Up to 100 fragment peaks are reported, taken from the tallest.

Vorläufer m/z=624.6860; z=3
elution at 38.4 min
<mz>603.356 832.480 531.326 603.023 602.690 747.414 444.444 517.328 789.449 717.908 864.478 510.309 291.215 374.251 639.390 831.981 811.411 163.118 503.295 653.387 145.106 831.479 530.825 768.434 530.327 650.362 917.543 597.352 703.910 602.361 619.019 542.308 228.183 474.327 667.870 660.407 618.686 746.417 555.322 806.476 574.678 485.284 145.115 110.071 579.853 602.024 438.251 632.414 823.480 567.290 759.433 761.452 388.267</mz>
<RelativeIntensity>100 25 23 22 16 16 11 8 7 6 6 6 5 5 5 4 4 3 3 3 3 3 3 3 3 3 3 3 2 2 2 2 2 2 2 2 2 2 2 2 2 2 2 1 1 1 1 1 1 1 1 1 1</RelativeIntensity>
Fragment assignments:
* 291.22 = y1
* 438.25 = y2
* 567.29 = y3
* 811.41 = y5
* 542.31 = y6^2
* 474.33 = b2
* 660.41 = b3
* 789.45 = b4
* 531.33 = b5^2
* 579.85 = b6^2
* 653.39 = b7^2
* 717.91 = b8^2
* 374.25 = y2-CH4SO
* 503.30 = y3-CH4SO
* 650.36 = y4-CH4SO
* 747.41 = y5-CH4SO
* 510.31 = y6-CH4SO^2
* 632.41 = a3
* 761.45 = a4
* 603.36 = p-CH4SO^3
* 618.69 = p-H2O^3
* 619.02 = p-NH3^3
Call: (itraq4)-GK(itraq4)WEK(itraq4)PFEM(ox)K(itraq4)
Reliability: 0.90
PTMs: an iTRAQ 4-plex tag on the N-terminus, an iTRAQ 4-plex tag on K2, an iTRAQ 4-plex tag on K5, oxidation on M9 and an iTRAQ 4-plex tag on K10
Mass error: -5.4 ppm
Bond coverage: 8 of 9
Neutral mass: 1871.036 Da

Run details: Derived from Homo sapiens. Sample conditions: strain: HCT116; material: cells; health: colorectal cancer; itraq mix: metastatic clone (116, 117) vs non-metastatic parent clone (114, 115). Digestion: trypsin. The mass spectrometer was LTQ Orbitrap Velos.